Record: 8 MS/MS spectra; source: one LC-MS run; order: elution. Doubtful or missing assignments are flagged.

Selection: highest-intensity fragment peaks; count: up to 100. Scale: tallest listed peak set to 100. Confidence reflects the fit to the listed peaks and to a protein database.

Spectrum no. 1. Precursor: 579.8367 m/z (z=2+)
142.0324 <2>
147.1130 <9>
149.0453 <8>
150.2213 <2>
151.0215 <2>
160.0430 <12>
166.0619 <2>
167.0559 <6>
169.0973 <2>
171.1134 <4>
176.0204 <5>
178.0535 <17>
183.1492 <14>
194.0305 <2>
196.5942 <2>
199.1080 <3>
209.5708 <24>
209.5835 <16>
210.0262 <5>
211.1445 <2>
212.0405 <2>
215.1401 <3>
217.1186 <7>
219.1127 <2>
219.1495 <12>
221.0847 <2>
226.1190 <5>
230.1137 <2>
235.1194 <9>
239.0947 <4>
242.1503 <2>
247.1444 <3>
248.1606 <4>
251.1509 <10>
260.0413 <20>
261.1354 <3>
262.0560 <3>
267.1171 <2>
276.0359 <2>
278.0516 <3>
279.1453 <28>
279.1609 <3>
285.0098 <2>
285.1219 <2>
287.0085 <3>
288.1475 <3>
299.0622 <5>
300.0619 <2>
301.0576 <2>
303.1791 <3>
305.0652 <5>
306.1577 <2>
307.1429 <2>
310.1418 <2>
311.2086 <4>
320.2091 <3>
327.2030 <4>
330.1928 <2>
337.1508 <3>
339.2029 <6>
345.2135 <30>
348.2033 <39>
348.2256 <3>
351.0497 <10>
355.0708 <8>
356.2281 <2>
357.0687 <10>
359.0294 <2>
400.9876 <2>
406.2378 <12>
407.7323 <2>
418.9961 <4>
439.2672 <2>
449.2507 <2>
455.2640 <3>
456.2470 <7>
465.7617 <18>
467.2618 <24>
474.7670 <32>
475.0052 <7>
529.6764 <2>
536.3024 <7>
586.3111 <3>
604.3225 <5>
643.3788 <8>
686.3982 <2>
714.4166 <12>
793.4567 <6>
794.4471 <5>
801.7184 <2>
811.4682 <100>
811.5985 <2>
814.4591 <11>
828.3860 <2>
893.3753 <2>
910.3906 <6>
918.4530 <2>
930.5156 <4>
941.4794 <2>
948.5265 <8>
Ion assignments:
* 147.1130 = y1
* 248.1606 = y2
* 345.2135 = y3
* 643.3788 = y6
* 714.4166 = y7
* 811.4682 = y8
* 406.2378 = y8²⁺
* 948.5265 = y9
* 474.7670 = y9²⁺
* 211.1445 = b2
* 348.2033 = b3
* 686.3982 = b7
* 814.4591 = b8
* 407.7323 = b8²⁺
* 327.2030 = y3-H2O
* 455.2640 = y4-H2O
* 456.2470 = y4-NH3
* 793.4567 = y8-H2O
* 794.4471 = y8-NH3
* 930.5156 = y9-H2O
* 465.7617 = y9-H2O²⁺
* 330.1928 = b3-H2O
* 183.1492 = a2
* 320.2091 = a3
* 169.0973 = int PA
* 171.1134 = int GL
* 199.1080 = int PT
* 226.1190 = int QP
* 235.1194 = int HP
* 242.1503 = int LQ
* 251.1509 = int IH
* 306.1577 = int HPA
* 339.2029 = int LQP
* 467.2618 = int PAGLQ
Peptide: PIHPAGLQPTK (0.99)
PTMs: none
Chemical formula: C53H87N15O14
Organism: Mus musculus

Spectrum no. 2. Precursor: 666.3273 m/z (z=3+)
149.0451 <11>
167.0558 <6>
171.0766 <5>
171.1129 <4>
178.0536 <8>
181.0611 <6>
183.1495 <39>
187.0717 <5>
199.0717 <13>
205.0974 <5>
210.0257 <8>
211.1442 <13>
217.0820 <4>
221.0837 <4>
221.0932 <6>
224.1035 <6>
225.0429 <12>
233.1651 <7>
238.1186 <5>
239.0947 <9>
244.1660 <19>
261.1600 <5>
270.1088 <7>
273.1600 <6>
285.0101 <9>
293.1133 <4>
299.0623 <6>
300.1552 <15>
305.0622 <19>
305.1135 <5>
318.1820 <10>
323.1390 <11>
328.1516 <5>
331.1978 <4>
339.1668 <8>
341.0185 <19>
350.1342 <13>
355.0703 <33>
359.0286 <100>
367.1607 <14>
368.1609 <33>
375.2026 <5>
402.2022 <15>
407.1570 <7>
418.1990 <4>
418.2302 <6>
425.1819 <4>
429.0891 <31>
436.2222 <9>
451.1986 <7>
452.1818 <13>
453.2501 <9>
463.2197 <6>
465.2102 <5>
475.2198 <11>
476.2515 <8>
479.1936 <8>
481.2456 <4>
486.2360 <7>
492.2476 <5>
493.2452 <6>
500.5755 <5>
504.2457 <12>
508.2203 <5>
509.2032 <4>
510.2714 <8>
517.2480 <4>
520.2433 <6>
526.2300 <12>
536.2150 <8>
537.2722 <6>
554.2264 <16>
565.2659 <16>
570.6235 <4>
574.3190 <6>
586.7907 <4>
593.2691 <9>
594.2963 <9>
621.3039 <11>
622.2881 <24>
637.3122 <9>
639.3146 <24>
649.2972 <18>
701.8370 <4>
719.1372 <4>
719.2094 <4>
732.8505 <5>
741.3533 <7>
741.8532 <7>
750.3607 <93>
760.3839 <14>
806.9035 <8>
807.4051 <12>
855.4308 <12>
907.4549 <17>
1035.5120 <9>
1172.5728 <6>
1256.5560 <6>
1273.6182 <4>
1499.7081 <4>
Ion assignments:
* 244.1660 = y2
* 331.1978 = y3
* 418.2302 = y4
* 574.3190 = y6
* 760.3839 = y8
* 907.4549 = y9
* 1035.5120 = y10
* 1172.5728 = y11
* 586.7907 = y11²⁺
* 1273.6182 = y12
* 637.3122 = y12²⁺
* 701.8370 = y13²⁺
* 1499.7081 = y14
* 750.3607 = y14²⁺
* 806.9035 = y15²⁺
* 855.4308 = y16²⁺
* 570.6235 = y16³⁺
* 217.0820 = b2
* 741.3533 = y14-H2O²⁺
* 741.8532 = y14-NH3²⁺
* 199.0717 = b2-H2O
* 270.1088 = b3-H2O
* 367.1607 = b4-H2O
* 328.1516 = int PET
* 465.2102 = int PETH
* 593.2691 = int PETHQ
* 807.4051 = y15²⁺ M+1
Peptide: ESAPLPETHQFGEGVSSPK (0.99)
PTMs: none
Chemical formula: C87H133N23O31
Organism: Mus musculus

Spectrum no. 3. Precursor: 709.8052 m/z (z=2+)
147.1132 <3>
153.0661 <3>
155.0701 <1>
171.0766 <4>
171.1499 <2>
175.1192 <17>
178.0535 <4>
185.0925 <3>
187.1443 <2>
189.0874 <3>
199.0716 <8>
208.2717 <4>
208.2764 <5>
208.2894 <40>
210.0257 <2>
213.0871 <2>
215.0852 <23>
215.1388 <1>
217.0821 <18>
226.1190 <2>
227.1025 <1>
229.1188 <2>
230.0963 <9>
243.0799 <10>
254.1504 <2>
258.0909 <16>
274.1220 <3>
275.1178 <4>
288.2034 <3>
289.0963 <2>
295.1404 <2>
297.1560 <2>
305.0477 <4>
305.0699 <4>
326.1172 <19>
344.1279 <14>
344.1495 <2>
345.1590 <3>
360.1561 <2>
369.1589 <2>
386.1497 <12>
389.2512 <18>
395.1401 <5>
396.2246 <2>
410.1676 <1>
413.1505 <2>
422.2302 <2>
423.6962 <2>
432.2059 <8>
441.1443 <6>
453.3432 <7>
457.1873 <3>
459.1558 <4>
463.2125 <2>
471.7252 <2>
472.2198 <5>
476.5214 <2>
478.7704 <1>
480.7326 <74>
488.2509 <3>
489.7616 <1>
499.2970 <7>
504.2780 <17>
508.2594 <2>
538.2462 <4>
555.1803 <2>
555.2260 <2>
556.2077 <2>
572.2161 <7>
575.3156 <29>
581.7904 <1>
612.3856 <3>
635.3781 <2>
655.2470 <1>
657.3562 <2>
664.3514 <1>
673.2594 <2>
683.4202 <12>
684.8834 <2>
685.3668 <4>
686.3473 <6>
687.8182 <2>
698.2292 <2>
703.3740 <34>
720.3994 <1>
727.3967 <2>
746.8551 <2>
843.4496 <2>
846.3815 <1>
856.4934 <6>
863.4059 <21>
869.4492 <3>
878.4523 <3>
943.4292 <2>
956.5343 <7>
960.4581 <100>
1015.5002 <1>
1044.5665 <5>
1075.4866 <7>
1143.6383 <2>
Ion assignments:
* 175.1192 = y1
* 288.2034 = y2
* 389.2512 = y3
* 504.2780 = y4
* 575.3156 = y5
* 703.3740 = y6
* 863.4059 = y7
* 432.2059 = y7²⁺
* 960.4581 = y8
* 480.7326 = y8²⁺
* 1075.4866 = y9
* 538.2462 = y9²⁺
* 243.0799 = b2
* 344.1279 = b3
* 459.1558 = b4
* 556.2077 = b5
* 685.3668 = y6-H2O
* 686.3473 = y6-NH3
* 846.3815 = y7-NH3
* 423.6962 = y7-NH3²⁺
* 943.4292 = y8-NH3
* 471.7252 = y8-H2O²⁺
* 472.2198 = y8-NH3²⁺
* 326.1172 = b3-H2O
* 441.1443 = b4-H2O
* 698.2292 = b6-H2O
* 215.0852 = a2
* 185.0925 = int DP-CO
* 187.1443 = int TI-CO
* 189.0874 = int TD-CO
* 199.0716 = int TD-H2O
* 213.0871 = int DP
* 215.1388 = int TI
* 217.0821 = int TD
* 230.0963 = int PC[Carbamidomethyl]-CO
* 258.0909 = int PC[Carbamidomethyl]
* 289.0963 = int C[Carbamidomethyl]Q
* 386.1497 = int PC[Carbamidomethyl]Q
* 457.1873 = int PC[Carbamidomethyl]QA
* 572.2161 = int PC[Carbamidomethyl]QAD
* 673.2594 = int PC[Carbamidomethyl]QADT
Peptide: C[Pyro-carbamidomethyl]VTDPC[Carbamidomethyl]QADTIR (0.75)

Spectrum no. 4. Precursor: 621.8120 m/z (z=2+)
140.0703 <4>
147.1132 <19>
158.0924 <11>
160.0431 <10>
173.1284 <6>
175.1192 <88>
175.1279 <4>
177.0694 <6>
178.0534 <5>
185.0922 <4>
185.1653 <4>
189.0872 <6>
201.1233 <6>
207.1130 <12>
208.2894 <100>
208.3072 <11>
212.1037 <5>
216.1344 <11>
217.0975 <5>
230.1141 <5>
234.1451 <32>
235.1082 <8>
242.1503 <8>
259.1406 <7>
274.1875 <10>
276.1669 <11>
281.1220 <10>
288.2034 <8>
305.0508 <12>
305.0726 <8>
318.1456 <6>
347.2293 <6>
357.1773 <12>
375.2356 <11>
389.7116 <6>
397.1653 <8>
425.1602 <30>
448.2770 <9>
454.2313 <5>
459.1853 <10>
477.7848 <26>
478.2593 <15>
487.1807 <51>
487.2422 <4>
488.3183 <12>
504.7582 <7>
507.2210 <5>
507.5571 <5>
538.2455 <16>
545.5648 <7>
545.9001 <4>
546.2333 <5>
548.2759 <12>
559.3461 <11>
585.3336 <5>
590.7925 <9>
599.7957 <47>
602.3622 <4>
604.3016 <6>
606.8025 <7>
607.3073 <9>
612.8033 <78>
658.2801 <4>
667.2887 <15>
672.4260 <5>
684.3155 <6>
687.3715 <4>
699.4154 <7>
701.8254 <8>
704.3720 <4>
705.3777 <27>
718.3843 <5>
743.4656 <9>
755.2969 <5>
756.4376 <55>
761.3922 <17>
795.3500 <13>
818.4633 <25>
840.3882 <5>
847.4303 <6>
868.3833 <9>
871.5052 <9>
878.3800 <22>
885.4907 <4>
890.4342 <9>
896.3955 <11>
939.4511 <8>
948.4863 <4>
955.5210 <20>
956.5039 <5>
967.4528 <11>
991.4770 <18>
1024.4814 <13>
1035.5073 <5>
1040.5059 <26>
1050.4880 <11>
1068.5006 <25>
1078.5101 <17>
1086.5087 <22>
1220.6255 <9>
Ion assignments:
* 147.1132 = y1
* 234.1451 = y2
* 347.2293 = y3
* 448.2770 = y4
* 705.3777 = y6
* 818.4633 = y7
* 955.5210 = y8
* 160.0431 = b1
* 425.1602 = b3
* 538.2455 = b4
* 667.2887 = b5
* 795.3500 = b6
* 896.3955 = b7
* 216.1344 = y2-H2O
* 687.3715 = y6-H2O
* 878.3800 = b7-H2O
* 991.4770 = b8-H2O
* 1078.5101 = b9-H2O
* 397.1653 = a3
* 612.8033 = precursor-H2O²⁺
Peptide: [Formyl]-MQHLEQTLSK (0.85)
PTMs: formylation on the N-terminus
Chemical formula: C52H87N15O18S

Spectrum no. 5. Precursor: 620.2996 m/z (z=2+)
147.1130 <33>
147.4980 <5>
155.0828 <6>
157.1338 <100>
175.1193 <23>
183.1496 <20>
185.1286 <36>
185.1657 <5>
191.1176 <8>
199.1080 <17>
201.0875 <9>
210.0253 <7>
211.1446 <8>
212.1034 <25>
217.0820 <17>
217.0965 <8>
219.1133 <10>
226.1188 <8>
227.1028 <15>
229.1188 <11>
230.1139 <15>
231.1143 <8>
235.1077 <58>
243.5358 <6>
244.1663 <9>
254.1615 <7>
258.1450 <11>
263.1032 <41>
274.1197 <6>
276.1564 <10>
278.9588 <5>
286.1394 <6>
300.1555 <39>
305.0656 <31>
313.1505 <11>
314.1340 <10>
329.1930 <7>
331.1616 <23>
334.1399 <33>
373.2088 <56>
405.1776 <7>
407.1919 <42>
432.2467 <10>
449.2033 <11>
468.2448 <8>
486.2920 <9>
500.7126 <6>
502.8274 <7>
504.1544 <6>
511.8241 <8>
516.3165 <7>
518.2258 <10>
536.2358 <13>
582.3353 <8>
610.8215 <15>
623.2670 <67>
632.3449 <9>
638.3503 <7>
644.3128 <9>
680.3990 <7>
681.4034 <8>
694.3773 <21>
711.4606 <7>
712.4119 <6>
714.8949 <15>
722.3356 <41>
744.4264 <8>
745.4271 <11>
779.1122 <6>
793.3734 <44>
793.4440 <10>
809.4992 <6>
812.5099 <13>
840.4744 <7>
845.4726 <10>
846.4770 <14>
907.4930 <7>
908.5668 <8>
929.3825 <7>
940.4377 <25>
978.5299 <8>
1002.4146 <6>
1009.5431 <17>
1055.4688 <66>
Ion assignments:
* 147.1130 = y1
* 407.1919 = y3
* 536.2358 = y4
* 623.2670 = y5
* 722.3356 = y6
* 793.3734 = y7
* 940.4377 = y8
* 1055.4688 = y9
* 185.1286 = b2
* 300.1555 = b3
* 226.1188 = y2-H2O
* 227.1028 = y2-NH3
* 518.2258 = y4-H2O
* 157.1338 = a2
* 258.1450 = int AVS
* 334.1399 = int DFA
Peptide: ALDFAVSEYN[Ammonia-loss]K (0.75)

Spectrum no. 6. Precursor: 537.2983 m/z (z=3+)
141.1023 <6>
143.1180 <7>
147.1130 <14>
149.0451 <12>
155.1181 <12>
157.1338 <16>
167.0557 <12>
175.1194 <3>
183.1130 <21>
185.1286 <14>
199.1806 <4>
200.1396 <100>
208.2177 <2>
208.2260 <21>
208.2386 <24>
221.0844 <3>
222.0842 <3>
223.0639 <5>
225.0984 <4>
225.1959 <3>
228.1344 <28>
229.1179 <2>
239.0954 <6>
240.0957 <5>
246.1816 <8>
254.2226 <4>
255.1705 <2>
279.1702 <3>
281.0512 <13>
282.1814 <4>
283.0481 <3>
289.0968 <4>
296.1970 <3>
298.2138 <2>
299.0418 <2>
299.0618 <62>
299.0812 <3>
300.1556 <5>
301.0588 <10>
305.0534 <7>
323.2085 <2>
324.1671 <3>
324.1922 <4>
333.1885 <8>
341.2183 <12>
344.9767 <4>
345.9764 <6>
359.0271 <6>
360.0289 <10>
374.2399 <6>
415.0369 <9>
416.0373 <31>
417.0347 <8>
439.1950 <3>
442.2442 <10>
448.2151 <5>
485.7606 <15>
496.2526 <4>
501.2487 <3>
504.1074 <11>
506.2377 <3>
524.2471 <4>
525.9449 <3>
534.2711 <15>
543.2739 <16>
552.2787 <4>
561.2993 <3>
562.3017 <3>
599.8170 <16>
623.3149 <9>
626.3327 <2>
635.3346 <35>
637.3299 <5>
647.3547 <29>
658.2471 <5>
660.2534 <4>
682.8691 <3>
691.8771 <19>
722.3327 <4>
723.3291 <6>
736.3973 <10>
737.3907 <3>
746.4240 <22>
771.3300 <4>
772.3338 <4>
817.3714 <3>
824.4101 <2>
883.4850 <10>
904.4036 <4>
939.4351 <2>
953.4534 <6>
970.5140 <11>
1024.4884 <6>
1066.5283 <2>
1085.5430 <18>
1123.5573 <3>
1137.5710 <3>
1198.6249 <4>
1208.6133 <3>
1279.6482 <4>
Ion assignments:
* 147.1130 = y1
* 246.1816 = y2
* 374.2399 = y4
* 534.2711 = y5
* 647.3547 = y6
* 746.4240 = y7
* 883.4850 = y8
* 442.2442 = y8²⁺
* 970.5140 = y9
* 485.7606 = y9²⁺
* 1085.5430 = y10
* 543.2739 = y10²⁺
* 1198.6249 = y11
* 599.8170 = y11²⁺
* 635.3346 = y12²⁺
* 691.8771 = y13²⁺
* 228.1344 = b2
* 341.2183 = b3
* 626.3327 = y12-H2O²⁺
* 682.8691 = y13-H2O²⁺
* 323.2085 = b3-H2O
* 324.1922 = b3-NH3
* 200.1396 = a2
* 157.1338 = int IA-CO
* 185.1286 = int IA
* 225.0984 = int SH
* 229.1179 = int ID
* 289.0968 = int C[Carbamidomethyl]GA
* 298.2138 = int LIA
* 300.1556 = int AID
* 324.1671 = int SHV
* 439.1950 = int DSHV
Peptide: NLIAIDSHVLC[Carbamidomethyl]GAVK (0.99)
PTMs: carbamidomethylation on C11
Chemical formula: C70H120N20O21S
Organism: Mus musculus

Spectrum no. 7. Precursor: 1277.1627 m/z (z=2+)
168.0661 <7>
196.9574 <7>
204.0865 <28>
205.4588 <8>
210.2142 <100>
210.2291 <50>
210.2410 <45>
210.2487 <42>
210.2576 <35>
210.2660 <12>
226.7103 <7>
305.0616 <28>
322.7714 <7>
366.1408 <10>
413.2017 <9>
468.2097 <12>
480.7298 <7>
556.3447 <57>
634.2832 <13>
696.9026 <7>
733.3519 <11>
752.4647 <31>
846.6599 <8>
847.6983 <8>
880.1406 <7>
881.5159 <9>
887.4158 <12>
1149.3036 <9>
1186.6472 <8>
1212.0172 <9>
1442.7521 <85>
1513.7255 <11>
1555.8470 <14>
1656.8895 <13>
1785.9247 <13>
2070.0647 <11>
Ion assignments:
* 556.3447 = y5
* 752.4647 = y7
* 881.5159 = y8
* 1442.7521 = y13
* 1555.8470 = y14
* 1656.8895 = y15
* 1785.9247 = y16
* 468.2097 = b4-NH3
* 413.2017 = int PSVE
Peptide: QLENPSVETLPESTFEPVPIQAK (0.90)
PTMs: none
Chemical formula: C114H181N27O39
Organism: Mus musculus

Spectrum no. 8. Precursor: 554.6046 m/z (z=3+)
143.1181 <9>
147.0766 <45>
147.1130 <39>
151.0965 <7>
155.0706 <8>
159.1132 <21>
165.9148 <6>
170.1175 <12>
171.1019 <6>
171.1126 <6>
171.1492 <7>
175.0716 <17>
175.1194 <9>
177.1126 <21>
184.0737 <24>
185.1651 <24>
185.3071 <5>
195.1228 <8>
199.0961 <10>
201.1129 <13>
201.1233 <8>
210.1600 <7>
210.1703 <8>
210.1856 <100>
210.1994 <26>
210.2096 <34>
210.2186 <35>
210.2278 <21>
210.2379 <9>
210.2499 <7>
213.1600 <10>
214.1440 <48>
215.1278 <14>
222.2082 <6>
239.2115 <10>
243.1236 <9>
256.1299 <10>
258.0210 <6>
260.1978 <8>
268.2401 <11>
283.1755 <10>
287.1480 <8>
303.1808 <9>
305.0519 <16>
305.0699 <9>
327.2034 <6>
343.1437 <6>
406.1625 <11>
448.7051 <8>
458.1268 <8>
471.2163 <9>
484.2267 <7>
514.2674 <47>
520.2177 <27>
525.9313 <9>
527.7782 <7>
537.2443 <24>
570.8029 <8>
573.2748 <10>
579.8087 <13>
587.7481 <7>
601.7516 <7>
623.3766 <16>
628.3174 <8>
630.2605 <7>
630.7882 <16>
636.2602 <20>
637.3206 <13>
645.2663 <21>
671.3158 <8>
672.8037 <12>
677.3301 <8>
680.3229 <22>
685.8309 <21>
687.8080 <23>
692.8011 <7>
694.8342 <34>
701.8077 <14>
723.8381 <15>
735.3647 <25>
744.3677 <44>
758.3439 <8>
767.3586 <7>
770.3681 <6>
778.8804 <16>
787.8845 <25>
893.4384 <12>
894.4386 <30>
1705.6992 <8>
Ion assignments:
* 147.1130 = y1
* 260.1978 = y2
* 623.3766 = y5
* 579.8087 = y10²⁺
* 637.3206 = y11²⁺
* 694.8342 = y12²⁺
* 744.3677 = y13²⁺
* 787.8845 = y14²⁺
* 175.0716 = b2
* 758.3439 = y6-H2O
* 570.8029 = y10-H2O²⁺
* 628.3174 = y11-H2O²⁺
* 685.8309 = y12-H2O²⁺
* 735.3647 = y13-H2O²⁺
* 778.8804 = y14-H2O²⁺
* 256.1299 = b3-H2O
* 147.0766 = a2
Peptide: SSVDDLVGIDYSLLK with a calcium ion in place of two protons (+37.947 Da) (unlocalised) (0.90)
Organism: Mus musculus

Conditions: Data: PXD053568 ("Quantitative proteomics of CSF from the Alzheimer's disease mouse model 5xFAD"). The sample originates from Mus musculus. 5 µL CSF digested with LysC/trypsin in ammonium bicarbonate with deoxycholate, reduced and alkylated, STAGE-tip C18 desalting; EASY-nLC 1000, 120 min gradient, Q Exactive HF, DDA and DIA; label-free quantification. The sample: material: cerebrospinal fluid. Cleavage enzyme: trypsin. Acquisition details: instrument Q Exactive HF, fragmentation HCD.